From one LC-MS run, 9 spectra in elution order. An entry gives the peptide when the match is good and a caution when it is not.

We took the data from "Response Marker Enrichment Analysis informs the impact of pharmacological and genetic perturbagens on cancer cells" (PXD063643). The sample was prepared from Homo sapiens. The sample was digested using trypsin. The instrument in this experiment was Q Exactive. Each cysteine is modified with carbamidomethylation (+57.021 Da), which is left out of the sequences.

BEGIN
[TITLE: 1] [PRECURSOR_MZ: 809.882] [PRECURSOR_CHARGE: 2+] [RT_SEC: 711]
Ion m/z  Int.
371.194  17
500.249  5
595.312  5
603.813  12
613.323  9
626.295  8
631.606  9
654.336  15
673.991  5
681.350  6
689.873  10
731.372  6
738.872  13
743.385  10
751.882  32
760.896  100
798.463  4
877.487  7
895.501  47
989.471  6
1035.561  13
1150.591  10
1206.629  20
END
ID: AAATGNAS(ph)PGKLEHSK
Conf.: 90%
Other candidates: none in contention
Molecular formula: C64H108N21O26P; Source protein: Lysine-specific histone demethylase 2 (KDM1B, Q8NB78)
Peak assignments: 500.25 [y4]; 595.31 [y5-H2O]; 603.81 [y12-H3PO4++]; 613.32 [y5]; 626.30 [b8-H3PO4]; 654.34 [y13-H3PO4++]; 760.90 [prec-H3PO4++]; 877.49 [y8-H2O]; 895.50 [y8]; 1035.56 [y10-H3PO4]; 1150.59 [b13-H3PO4]; 1206.63 [y12-H3PO4]

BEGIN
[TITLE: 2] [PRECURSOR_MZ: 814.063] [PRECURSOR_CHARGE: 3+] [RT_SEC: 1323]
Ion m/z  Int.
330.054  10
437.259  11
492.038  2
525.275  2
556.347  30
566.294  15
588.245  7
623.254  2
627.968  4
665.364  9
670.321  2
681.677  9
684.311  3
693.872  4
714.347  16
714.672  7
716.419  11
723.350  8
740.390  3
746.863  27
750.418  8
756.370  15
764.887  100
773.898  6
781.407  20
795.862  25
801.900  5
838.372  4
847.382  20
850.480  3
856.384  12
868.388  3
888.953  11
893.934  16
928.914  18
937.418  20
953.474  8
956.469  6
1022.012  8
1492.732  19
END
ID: SLVHEVGKPPQDVTDDS(ph)PPSKK
Conf.: 90%
Other candidates: none in contention
Molecular formula: C102H167N28O39P; Source protein: Msx2-interacting protein (SPEN, Q96T58)
Peak assignments: 437.26 [b4]; 556.35 [y5]; 566.29 [b5]; 665.36 [b6]; 693.87 [b13++]; 723.35 [y6]; 740.39 [y7-H3PO4]; 746.86 [y14-H3PO4++]; 781.41 [prec-H3PO4+++]; 795.86 [y14++]; 801.90 [b15++]; 838.37 [y7]; 850.48 [b8]; 888.95 [y17-H3PO4++]; 893.93 [b17-H3PO4++]; 953.47 [y18-H3PO4++]; 956.47 [y9-H3PO4]; 1022.01 [y19-H3PO4++]; 1492.73 [y14-H3PO4]

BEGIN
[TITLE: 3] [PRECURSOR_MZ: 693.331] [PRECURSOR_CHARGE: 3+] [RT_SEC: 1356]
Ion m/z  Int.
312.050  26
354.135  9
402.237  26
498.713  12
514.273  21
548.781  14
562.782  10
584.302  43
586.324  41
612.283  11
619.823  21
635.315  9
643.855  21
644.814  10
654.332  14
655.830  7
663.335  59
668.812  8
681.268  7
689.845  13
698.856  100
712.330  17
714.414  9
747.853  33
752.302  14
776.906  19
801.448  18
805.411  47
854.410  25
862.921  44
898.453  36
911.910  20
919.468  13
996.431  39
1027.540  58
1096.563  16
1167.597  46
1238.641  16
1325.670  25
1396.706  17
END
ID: AALDGGVASAAS(ph)PESKPSPGTK
Conf.: 99%
Other candidates: none in contention
Molecular formula: C84H141N24O35P; Source protein: Beta/gamma crystallin domain-containing protein 1 (CRYBG1, Q9Y4K1)
Peak assignments: 402.24 [y4]; 514.27 [y10++]; 548.78 [y11-H3PO4++]; 584.30 [b7]; 586.32 [y6]; 619.82 [y13-H3PO4++]; 663.34 [y14-H3PO4++]; 668.81 [y13++]; 698.86 [y15-H3PO4++]; 712.33 [y14++]; 714.41 [y7]; 747.85 [y15++]; 776.91 [y17-H3PO4++]; 801.45 [y8]; 805.41 [y18-H3PO4++]; 854.41 [y18++]; 862.92 [y19-H3PO4++]; 911.91 [y19++]; 919.47 [y20-H3PO4++]; 1027.54 [y10]; 1096.56 [y11-H3PO4]; 1167.60 [y12-H3PO4]; 1238.64 [y13-H3PO4]; 1325.67 [y14-H3PO4]; 1396.71 [y15-H3PO4]

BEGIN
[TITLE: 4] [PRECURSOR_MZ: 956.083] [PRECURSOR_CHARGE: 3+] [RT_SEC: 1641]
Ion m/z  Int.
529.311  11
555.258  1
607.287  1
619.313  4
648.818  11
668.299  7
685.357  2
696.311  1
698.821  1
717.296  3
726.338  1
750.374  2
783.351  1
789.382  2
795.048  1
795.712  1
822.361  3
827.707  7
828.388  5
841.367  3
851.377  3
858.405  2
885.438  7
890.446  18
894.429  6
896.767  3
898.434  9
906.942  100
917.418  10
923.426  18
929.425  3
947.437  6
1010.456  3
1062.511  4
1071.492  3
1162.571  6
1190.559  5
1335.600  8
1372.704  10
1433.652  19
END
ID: SSLPLDHGSPAQENPES(ph)EKSS(ph)PAVSR
Conf.: 80%
Other candidates: none in contention
Peak assignments: 529.31 [y5]; 555.26 [y10-H3PO4++]; 668.30 [y12-H3PO4++]; 685.36 [y7-H3PO4]; 696.31 [y6]; 717.30 [y12++]; 750.37 [b7]; 783.35 [y7]; 789.38 [b8-H2O]; 894.43 [b9]; 923.43 [prec-H3PO4+++]; 929.43 [b18-H3PO4++]; 1062.51 [b11]; 1190.56 [b12]; 1335.60 [y12-H3PO4]; 1433.65 [b14]

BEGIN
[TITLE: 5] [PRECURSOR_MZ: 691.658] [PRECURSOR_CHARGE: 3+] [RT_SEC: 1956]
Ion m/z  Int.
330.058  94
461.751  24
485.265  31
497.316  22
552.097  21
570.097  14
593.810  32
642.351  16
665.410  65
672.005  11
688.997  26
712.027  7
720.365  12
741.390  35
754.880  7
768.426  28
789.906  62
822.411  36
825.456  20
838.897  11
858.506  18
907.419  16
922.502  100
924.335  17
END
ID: ALSGTS(ph)PDDVQPGPSVGPPSK
Conf.: 65%
Other candidates: ALS(ph)GTSPDDVQPGPSVGPPSK, 15%; ALSGT(ph)SPDDVQPGPSVGPPSK, 10%
Same sequence; the site is what is uncertain.
Source protein: Nitric oxide synthase-interacting protein (NOSIP, Q9Y314)
Peak assignments for the first candidate: 461.75 [y10++]; 485.27 [y5]; 768.43 [y8]; 825.46 [y9]; 922.50 [y10]; 924.34 [b9]

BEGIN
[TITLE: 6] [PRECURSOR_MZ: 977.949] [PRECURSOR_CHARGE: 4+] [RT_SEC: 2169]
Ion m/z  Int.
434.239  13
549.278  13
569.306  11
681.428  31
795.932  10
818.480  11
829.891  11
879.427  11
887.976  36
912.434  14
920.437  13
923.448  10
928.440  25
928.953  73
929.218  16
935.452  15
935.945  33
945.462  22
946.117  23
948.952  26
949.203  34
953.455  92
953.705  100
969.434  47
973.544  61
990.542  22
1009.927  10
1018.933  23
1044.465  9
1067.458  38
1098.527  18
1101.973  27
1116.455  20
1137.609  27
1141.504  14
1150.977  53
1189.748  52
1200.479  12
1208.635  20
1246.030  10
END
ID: S(ph)PQNSHSHSTPSSSVRPNS(ph)PSPTALAFGDHPIVQPK
Conf.: 15%
Other candidates: S(ph)PQNSHSHST(ph)PSSSVRPNSPSPTALAFGDHPIVQPK, 10%; SPQNSHSHST(ph)PSSSVRPNS(ph)PSPTALAFGDHPIVQPK, 10%
Same sequence; the site is what is uncertain.
Peak assignments for the first candidate: 569.31 [y10++]; 681.43 [y6]; 795.93 [y15++]; 818.48 [y7]; 829.89 [b16-H3PO4++]; 887.98 [y17++]; 953.46 [prec-H3PO4++++]; 953.71 [prec-H3PO4++++ isotope]; 990.54 [y9]; 1018.93 [b19-H3PO4++]; 1067.46 [b20-H3PO4++]; 1116.46 [b20++]; 1137.61 [y10]; 1150.98 [b21-H2O++]; 1208.64 [y11]

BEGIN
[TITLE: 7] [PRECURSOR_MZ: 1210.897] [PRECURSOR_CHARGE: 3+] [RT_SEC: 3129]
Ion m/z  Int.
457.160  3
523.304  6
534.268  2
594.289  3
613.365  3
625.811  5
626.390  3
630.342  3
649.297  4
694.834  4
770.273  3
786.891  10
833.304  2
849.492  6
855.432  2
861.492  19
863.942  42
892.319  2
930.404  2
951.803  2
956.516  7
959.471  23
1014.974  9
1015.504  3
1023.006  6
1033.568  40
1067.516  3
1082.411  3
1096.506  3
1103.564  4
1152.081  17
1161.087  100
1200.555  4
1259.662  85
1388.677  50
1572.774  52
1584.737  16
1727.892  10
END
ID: SRIPS(ph)PLQPEMQGTPDDEPSEPEPSPSTLIYR
Conf.: 50%
Other candidates: S(ph)RIPSPLQPEMQGTPDDEPSEPEPSPSTLIYR, 10%
Same sequence; the site is what is uncertain.
Peak assignments for the first candidate: 457.16 [internal PDDE]; 523.30 [b5-H3PO4]; 630.34 [y11++]; 786.89 [y14++]; 849.49 [y7]; 861.49 [b8-H3PO4]; 959.47 [b8]; 1014.97 [y18++]; 1033.57 [y9]; 1259.66 [y11]; 1572.77 [y14]; 1584.74 [b14-H2O]

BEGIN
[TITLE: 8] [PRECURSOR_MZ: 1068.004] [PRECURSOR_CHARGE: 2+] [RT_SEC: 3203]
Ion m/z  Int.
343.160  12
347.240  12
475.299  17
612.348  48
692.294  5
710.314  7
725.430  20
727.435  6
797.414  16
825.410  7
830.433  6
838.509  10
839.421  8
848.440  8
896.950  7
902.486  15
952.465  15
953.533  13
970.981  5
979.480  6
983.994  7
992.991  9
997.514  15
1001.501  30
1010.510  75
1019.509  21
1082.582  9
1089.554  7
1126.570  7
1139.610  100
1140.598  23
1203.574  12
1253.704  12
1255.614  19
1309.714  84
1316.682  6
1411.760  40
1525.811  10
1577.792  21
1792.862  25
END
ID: VQDTS(ph)NTGLGEDIIHQLSK
Conf.: 65%
Other candidates: VQDTSNT(ph)GLGEDIIHQLSK, 25%
Same sequence; the site is what is uncertain.
Source protein: WD repeat-containing protein 75 (WDR75, Q8IWA0)
Peak assignments for the first candidate: 343.16 [b3]; 612.35 [y5]; 725.43 [y6]; 797.41 [y15-H3PO4++]; 838.51 [y7]; 953.53 [y8]; 1082.58 [y9]; 1139.61 [y10]; 1309.71 [y12]; 1792.86 [y16]

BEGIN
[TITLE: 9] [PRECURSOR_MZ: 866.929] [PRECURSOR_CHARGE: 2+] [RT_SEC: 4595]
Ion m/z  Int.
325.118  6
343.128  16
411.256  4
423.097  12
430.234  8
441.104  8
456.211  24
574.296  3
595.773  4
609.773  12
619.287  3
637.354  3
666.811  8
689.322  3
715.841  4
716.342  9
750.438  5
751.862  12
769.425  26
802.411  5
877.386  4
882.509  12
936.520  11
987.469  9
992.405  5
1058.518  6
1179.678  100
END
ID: S(ph)GSELPSILPEIWPK
Conf.: 75%
Other candidates: SGS(ph)ELPSILPEIWPK, 15%
Same sequence; the site is what is uncertain.
Source protein: Sororin (CDCA5, Q96FF9)
Peak assignments for the first candidate: 343.13 [b4-H3PO4]; 423.10 [b4-H2O]; 441.10 [b4]; 456.21 [b5-H3PO4]; 637.35 [internal PSILPE]; 769.43 [y6]; 882.51 [y7]; 1179.68 [y10]